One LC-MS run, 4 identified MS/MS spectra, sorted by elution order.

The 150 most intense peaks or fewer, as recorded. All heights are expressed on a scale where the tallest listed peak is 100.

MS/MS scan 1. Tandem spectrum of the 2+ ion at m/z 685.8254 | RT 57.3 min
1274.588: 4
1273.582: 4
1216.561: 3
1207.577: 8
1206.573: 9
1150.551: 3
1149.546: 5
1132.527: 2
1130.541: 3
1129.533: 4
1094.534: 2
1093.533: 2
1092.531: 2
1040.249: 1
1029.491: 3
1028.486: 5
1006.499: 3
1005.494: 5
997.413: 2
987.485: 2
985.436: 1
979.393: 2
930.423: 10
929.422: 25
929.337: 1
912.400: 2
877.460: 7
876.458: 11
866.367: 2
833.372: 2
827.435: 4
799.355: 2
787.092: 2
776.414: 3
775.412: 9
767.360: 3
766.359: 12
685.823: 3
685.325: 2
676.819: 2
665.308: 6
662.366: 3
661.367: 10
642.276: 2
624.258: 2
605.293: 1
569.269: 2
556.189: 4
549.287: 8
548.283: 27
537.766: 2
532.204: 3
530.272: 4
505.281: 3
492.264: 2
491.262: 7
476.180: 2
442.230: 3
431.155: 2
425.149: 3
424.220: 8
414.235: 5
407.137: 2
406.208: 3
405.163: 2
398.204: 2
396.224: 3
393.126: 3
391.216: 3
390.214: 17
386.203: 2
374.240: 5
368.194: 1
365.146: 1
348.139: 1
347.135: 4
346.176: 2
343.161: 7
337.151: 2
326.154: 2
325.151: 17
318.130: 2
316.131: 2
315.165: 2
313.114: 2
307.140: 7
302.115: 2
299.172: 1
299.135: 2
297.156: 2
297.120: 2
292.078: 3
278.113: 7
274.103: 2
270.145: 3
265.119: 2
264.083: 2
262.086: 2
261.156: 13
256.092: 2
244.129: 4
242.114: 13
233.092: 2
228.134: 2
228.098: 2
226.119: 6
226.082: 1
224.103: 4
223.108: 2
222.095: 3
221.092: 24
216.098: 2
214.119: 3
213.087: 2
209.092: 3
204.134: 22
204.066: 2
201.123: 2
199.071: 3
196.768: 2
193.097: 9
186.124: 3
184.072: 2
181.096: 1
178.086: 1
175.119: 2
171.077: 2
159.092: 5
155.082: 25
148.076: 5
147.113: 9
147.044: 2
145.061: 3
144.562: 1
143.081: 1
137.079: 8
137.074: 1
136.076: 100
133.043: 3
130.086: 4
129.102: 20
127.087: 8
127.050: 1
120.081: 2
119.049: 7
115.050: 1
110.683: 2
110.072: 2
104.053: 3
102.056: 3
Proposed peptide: PGSTVYTC[+57.0215]MLNK (near certain)
Organism: Dicentrarchus labrax
Fragment matches:
136.076 Imm-Y
929.422 y7
155.082 b2
129.102 y1-H2O
325.151 b4-H2O
242.114 b3
261.156 y2
766.359 y6
930.423 y7 iso1
147.113 y1
424.220 b5-H2O
137.079 Imm-Y iso1
127.087 a2
343.161 b4
665.308 y5
414.235 a5
1028.486 y8
374.240 y3
244.129 y2-NH3
130.086 y1-NH3
1274.588 y11 iso1
224.103 b3-H2O
1273.582 y11
1129.533 y9
556.189 internal YTC[+57.0215]M
104.053 Imm-M
133.043 Imm-C(cam)
425.149 internal YTC[+57.0215]
767.360 y6 iso1
1216.561 y10
393.126 internal TC[+57.0215]M
685.823 p^2
442.230 b5
292.078 internal C[+57.0215]M
214.119 a3
505.281 y4
145.061 internal GS
1029.491 y8 iso1
1130.541 y9 iso1
866.367 b8
262.086 internal TC[+57.0215]
676.819 p-H2O^2
979.393 b9-H2O
228.134 internal LN
407.137 internal YTC[+57.0215]-H2O
326.154 b4-H2O iso1
315.165 a4
405.163 internal C[+57.0215]ML
201.123 internal TV
265.119 internal YT
912.400 y7-NH3
997.413 b9
264.083 internal C[+57.0215]M-CO
605.293 b6
127.050 internal GS-H2O

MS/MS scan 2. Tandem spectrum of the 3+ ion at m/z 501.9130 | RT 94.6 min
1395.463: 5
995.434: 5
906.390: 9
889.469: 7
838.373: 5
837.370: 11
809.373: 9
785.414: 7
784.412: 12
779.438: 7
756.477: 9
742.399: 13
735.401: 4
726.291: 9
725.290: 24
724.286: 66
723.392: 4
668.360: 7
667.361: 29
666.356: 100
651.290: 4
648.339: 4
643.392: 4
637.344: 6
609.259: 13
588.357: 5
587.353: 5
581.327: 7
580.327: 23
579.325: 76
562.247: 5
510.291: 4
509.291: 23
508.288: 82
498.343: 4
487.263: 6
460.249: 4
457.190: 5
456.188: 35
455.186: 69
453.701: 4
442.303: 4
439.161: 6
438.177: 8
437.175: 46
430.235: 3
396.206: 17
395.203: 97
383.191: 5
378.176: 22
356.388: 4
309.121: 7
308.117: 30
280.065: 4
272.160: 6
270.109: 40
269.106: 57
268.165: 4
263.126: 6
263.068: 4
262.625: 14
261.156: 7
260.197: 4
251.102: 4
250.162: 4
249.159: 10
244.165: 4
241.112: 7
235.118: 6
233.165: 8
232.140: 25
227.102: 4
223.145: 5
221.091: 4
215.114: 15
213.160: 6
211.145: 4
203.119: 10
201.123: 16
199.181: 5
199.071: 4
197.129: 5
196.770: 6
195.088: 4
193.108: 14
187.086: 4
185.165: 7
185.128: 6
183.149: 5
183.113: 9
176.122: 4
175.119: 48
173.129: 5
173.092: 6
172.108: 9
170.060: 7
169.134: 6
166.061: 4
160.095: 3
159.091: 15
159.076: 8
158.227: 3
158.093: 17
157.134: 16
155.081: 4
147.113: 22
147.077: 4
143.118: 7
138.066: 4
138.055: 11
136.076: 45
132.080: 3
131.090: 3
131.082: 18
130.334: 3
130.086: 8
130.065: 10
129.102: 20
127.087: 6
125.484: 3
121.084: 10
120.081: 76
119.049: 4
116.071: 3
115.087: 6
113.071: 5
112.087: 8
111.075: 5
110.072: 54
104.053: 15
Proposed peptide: HMWPGDLSAIYGR via the M+1 peak (near certain)
Organism: Dicentrarchus labrax
Fragment matches:
666.356 y6
395.203 y3
508.288 y4
579.325 y5
455.186 b3
724.286 b6
269.106 b2
110.072 Imm-H
175.119 y1
437.175 b3-H2O
136.076 Imm-Y
270.109 internal PGD
456.188 internal WPGD
667.361 y6 iso1
232.140 y2
725.290 b6 iso1
509.291 y4 iso1
580.327 y5 iso1
378.176 y3-NH3
131.082 internal SA-CO
158.093 y1-NH3
396.206 y3 iso1
157.134 internal AI-CO
201.123 internal LS
159.091 Imm-W
104.053 Imm-M
215.114 y2-NH3
609.259 b5
837.370 b7
809.373 a7
183.113 internal LS-H2O
906.390 b8-H2O
726.291 b6 iso2
159.076 internal SA
438.177 b3-H2O iso1
112.087 Imm-R-NH3
779.438 y7
241.112 a2
581.327 y5 iso2
668.360 y6 iso2
185.128 internal AI
272.160 internal LSA
127.087 internal PG-CO
838.373 b7 iso1
995.434 b9
457.190 internal WPGD iso1
111.075 Imm-H iso1
383.191 internal PGDL
173.129 internal LS-CO
155.081 internal PG
176.122 y1 iso1
648.339 y6-H2O
453.701 b8-H2O^2
510.291 y4 iso2
221.091 internal YG
160.095 Imm-W iso1

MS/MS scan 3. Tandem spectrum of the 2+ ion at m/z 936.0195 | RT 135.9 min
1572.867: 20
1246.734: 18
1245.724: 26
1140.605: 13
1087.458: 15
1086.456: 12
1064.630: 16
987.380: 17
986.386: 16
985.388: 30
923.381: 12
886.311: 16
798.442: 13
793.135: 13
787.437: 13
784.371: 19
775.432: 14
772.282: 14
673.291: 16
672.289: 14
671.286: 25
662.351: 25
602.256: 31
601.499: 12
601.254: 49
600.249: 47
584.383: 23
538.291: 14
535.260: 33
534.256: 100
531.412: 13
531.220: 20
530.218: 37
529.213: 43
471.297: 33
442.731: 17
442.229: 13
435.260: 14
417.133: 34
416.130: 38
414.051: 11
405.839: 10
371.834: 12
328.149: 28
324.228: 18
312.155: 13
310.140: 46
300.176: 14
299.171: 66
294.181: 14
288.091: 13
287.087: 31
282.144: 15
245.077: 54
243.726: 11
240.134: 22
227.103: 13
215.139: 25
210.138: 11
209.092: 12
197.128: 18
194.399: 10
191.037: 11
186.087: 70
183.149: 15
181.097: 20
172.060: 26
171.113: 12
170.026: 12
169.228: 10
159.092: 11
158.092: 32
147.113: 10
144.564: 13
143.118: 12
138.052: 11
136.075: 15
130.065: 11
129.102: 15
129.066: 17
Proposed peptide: NAIPTEPILFLKPPSAY (very likely)
Organism: Dicentrarchus labrax | Peptide ends: one end was not made by the enzyme
Fragment matches:
534.256 y5
186.087 b2
299.171 b3
310.140 internal PTE-H2O
471.297 internal PILF
535.260 y5 iso1
158.092 a2
328.149 internal PTE
1245.724 y11
662.351 y6
584.383 internal PILFL
1572.867 y14
324.228 internal PIL
1246.734 y11 iso1
282.144 b3-NH3
136.075 Imm-Y
300.176 b3 iso1
775.432 y7

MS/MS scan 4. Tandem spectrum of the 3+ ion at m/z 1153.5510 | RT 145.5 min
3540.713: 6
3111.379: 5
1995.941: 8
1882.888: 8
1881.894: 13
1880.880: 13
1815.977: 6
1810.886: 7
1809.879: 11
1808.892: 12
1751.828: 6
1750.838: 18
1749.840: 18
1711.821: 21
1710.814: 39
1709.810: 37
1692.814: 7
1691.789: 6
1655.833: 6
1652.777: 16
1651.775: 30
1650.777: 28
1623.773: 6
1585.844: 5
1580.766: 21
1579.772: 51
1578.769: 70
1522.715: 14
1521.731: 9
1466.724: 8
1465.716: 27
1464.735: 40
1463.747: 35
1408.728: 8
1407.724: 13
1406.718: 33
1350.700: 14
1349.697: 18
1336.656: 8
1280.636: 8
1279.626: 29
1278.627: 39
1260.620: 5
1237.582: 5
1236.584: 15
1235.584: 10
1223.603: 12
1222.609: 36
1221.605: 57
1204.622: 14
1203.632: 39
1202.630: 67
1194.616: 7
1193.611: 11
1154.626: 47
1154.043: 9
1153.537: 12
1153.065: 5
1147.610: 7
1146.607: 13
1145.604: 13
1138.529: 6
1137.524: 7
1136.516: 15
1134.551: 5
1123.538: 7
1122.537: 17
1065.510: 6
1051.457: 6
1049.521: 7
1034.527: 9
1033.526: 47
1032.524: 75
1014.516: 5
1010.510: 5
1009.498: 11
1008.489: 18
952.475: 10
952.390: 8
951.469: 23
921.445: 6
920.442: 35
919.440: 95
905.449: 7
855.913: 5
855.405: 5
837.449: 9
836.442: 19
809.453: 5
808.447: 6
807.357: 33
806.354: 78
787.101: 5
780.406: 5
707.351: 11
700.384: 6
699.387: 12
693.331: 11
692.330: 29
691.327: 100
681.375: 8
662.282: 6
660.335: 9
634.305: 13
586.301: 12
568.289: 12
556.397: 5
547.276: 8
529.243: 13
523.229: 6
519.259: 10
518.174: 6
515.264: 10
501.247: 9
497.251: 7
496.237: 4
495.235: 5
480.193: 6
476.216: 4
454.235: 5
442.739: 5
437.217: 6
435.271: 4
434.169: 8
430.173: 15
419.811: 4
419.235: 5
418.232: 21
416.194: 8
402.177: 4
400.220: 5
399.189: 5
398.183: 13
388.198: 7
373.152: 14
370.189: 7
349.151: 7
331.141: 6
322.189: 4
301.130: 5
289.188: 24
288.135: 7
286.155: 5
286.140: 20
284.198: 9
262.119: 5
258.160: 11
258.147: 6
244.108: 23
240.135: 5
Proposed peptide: GATWVALHN[+0.9840]GGGVGWGEVMNGGFGLLLDGSEEAAK via the M+1 peak (very likely)
Fragment matches:
691.327 y7
919.440 y9
806.354 y8
1032.524 y10
1202.630 y12
1221.605 b13
1033.526 y10 iso1
1278.627 b14
1203.632 y12 iso1
1222.609 b13 iso1
920.442 y9 iso1
1463.747 y15
1406.718 y14
807.357 y8 iso1
1651.775 b17 iso1
1279.626 b14 iso1
692.330 y7 iso1
1650.777 b17
289.188 y3
951.469 b9
244.108 internal GW
418.232 y4
286.140 internal GEV
836.442 b8
1008.489 b10
1750.838 b18 iso1
1749.840 b18
1349.697 y13
1122.537 b12
1652.777 b17 iso2
430.173 internal GWGE
373.152 internal WGE
1350.700 y13 iso1
1146.607 y11 iso1
398.183 b4-H2O
1880.880 b19
634.305 y6
1145.604 y11
1881.894 b19 iso1
1407.724 y14 iso1
586.301 b6
568.289 b6-H2O
1223.603 b13 iso2
699.387 b7
693.331 y7 iso2
1193.611 a13
1009.498 b10 iso1
258.160 internal WV-CO
515.264 b5
952.475 b9 iso1
1034.527 y10 iso2
1521.731 b16
284.198 internal VAL
837.449 b8 iso1
547.276 y5
681.375 b7-H2O
416.194 b4
1408.728 y14 iso2
1280.636 b14 iso2
1882.888 b19 iso2
1123.538 b12 iso1
1147.610 y11 iso2
497.251 b5-H2O
388.198 a4
1194.616 a13 iso1
288.135 internal TW
1691.789 y17-NH3
1751.828 b18 iso2
437.217 internal ALHN[+0.9840]
808.447 a8
921.445 y9 iso2
700.384 b7 iso1
1065.510 b11
1014.516 y10-H2O
1260.620 b14-H2O
809.453 a8 iso1
301.130 internal GWG
419.235 y4 iso1
400.220 y4-H2O
399.189 b4-H2O iso1
1010.510 b10 iso2
262.119 internal GGF
286.155 internal WV
322.189 internal ALH

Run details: Organism(s): Dicentrarchus labrax. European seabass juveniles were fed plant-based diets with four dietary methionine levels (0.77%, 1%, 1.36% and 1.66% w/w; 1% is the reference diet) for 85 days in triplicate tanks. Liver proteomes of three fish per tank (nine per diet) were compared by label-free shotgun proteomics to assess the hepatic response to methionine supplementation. Experimental condition: material: liver; time: 85 days of feeding. Cleaved with trypsin. Source instrument: Q Exactive.